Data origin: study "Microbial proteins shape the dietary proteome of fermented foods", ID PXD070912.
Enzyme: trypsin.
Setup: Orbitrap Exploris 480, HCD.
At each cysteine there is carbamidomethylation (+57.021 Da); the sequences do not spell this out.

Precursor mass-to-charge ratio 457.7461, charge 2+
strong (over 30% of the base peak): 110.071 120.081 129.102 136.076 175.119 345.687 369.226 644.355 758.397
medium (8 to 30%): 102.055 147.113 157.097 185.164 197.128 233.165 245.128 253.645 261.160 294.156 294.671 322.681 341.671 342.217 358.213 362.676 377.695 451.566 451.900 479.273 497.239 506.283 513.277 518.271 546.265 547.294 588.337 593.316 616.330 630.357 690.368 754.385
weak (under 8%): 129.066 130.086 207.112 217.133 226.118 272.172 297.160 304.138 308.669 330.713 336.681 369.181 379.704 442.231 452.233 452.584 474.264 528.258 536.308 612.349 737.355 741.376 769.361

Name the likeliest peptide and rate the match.
GVNPCVIR
Confidence in the match: 0.95

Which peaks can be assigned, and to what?
- 129.10: a2
- 644.36: y5
- 758.40: y6
- 175.12: y1
- 322.68: y5^2
- 157.10: b2
- 379.70: y6^2
- 741.38: y6-NH3

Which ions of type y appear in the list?
y1, y5 and y6.

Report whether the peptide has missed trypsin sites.
No missed sites.